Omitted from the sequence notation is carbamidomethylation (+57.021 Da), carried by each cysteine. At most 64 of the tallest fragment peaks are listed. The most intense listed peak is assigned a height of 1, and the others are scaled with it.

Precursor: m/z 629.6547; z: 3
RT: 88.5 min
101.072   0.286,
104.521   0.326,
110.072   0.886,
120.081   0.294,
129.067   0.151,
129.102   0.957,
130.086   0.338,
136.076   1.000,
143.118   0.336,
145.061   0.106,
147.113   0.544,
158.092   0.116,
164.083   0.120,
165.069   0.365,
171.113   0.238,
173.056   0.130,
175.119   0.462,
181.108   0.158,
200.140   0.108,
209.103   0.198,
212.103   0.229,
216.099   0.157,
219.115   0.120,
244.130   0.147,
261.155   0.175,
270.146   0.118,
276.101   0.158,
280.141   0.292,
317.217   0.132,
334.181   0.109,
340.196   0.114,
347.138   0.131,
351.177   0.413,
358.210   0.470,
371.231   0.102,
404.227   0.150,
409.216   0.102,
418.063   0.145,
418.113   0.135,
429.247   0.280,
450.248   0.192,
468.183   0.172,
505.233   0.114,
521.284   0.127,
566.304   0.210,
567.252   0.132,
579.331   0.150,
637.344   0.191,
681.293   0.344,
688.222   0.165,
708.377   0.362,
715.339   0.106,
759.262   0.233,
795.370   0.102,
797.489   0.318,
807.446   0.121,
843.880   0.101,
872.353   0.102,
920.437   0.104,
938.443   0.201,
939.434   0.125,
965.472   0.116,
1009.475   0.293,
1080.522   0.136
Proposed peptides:
1. DGGTHVNISGAAVAAHAPNK (prob. 99%)
Mods: none | Calculated mass: 1885.9395 Da | Explained intensity: 50% | Cleavages seen: 14 of 19 | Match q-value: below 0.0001 | From protein: ABC transporter, solute-binding protein (L490_2762, A0ABR4RJH4) | Organism: Bordetella bronchiseptica | Precursor neutral mass: 1885.942 Da | Residues the ladder does not order: D1-G2, G3-H5, I8-G10
Matched peaks:
ion	m/z
y1-H2O	129.102
Imm-H	110.072
y1	147.113
y3	358.210
internal HVN	351.177
y7	708.377
b7	681.293
y1-NH3	130.086
b11	1009.475
internal AAH	280.141
y4	429.247
y5	566.304
b10	938.443
y6	637.344
y2	261.155
b5	468.183
internal GGT	216.099
y8^2+	404.227
y2-NH3	244.130
b12	1080.522
b6	567.252
b2	173.056
y8	807.446
y3-H2O	340.196
b11^2+	505.233
a2	145.061
b10-H2O	920.437

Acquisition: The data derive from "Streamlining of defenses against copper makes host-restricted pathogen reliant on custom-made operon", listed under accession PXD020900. This one is from Bordetella bronchiseptica. Sample details: material: cells; medium: Stainer-Scholte medium. Protease for the digest: trypsin. For these measurements the instrument was Q Exactive.